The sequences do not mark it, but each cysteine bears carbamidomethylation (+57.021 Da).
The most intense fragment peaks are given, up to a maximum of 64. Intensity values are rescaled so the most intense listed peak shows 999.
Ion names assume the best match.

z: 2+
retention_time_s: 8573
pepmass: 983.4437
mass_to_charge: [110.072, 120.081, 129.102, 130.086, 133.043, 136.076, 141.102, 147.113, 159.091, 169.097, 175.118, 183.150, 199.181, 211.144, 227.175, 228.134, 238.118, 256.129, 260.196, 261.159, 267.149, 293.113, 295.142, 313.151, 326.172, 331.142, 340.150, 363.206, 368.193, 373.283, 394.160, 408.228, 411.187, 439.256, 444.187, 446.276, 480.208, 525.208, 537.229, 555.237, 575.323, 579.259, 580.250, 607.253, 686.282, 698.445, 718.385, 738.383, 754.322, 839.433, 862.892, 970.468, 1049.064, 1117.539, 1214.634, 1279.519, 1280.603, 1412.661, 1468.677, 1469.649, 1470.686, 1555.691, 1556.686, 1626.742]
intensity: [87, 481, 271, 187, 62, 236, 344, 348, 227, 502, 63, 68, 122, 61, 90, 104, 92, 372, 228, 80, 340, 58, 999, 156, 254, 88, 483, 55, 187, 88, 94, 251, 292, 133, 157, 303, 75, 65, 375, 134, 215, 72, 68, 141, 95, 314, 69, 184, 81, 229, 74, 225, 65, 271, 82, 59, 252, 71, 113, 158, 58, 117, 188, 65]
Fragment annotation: 169.097 (PA internal), 340.150 (b(3)), 120.081 (imm. F), 537.229 (b(6)-H2O), 256.129 (PAS internal), 147.113 (y(1)), 141.102 (PA-CO internal), 446.276 (y(3)), 411.187 (b(4)), 129.102 (y(1)-H2O), 1117.539 (y(8)), 1280.603 (y(9)), 136.076 (imm. Y), 839.433 (y(6)), 260.196 (y(2)), 159.091 (imm. W), 970.468 (y(7)), 575.323 (y(4)), 1556.686 (y(12) iso1), 130.086 (y(1)-NH3), 738.383 (y(5)), 313.151 (PASG internal), 607.253 (PASGMY internal), 555.237 (b(6)), 1555.691 (y(12)), 1468.677 (y(11)), 686.282 (b(7)), 394.160 (TYE internal), 238.118 (PAS-H2O internal), 480.208 (b(5)-H2O), 1626.742 (y(13)), 293.113 (YE internal)
Candidate sequences: {"[Formyl]-DVPASGMYFMTYEWLK": "strong, 90%"}
Elemental formula: C92H128N18O26S2 | Theoretical neutral mass: 1964.8689 Da | Error: +2.0 ppm | Share of listed intensity explained: 62% | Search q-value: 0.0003 | Protein match: Mitochondrial carnitine/acylcarnitine carrier protein (Slc25a20, Q9Z2Z6) | Position in protein: 179-194 | Precursor neutral mass: 1964.873 Da | Order not shown by the fragments: D1-P3

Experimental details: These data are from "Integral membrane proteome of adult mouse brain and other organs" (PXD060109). Material from Mus musculus was analysed. Recorded for this sample: genotype: wild type; material: heart; extract: integral membrane fraction (carbonate-extracted); time: adult. The proteins underwent trypsin digestion.